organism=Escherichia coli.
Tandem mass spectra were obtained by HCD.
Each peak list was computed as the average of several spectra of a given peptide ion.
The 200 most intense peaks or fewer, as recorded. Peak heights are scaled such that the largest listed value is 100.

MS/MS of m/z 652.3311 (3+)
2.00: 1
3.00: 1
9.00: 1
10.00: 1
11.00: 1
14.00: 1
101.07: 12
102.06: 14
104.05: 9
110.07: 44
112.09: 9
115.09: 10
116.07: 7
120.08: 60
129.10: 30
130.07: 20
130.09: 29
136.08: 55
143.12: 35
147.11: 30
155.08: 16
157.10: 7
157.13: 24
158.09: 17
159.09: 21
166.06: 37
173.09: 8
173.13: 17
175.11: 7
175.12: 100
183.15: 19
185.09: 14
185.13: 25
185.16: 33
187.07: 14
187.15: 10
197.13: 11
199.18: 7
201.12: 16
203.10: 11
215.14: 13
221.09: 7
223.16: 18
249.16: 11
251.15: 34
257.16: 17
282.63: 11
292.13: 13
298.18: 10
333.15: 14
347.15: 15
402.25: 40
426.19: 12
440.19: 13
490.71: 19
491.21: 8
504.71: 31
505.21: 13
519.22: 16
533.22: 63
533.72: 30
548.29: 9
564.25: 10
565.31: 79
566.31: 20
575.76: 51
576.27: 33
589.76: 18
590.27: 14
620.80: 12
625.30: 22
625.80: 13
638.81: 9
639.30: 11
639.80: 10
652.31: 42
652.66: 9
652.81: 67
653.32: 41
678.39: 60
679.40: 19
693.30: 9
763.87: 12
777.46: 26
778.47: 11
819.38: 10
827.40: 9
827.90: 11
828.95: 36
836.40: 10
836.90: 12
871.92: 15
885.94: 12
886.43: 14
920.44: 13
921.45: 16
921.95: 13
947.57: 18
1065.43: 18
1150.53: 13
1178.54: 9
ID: LAVQNEWEGLVIYGAVR and a potassium ion in place of a proton (+37.956 Da), position not fixed by the fragments
Confidence: confident, 99%
Protein's organism: Escherichia coli
Matched peaks: [(175.12, "y1"), (565.31, "y5"), (678.39, "y6"), (136.08, "Y immonium"), (402.25, "y4"), (777.46, "y7"), (185.13, "b2"), (157.13, "a2"), (159.09, "W immonium"), (566.31, "y5+i"), (679.40, "y6+i"), (947.57, "y9"), (1065.43, "b9"), (257.16, "y2-NH3"), (158.09, "y1-NH3"), (921.45, "y16^2"), (886.43, "y15^2+i"), (102.06, "E immonium"), (921.95, "y16^2+i"), (292.13, "int YGA"), (1150.53, "a10"), (885.94, "y15^2"), (101.07, "Q immonium"), (836.90, "y14^2+i"), (778.47, "y7+i"), (827.90, "y14-H2O^2+i"), (836.40, "y14^2"), (548.29, "y5-NH3"), (827.40, "y14-H2O^2"), (1178.54, "b10"), (112.09, "R-NH3 immonium"), (693.30, "b6")]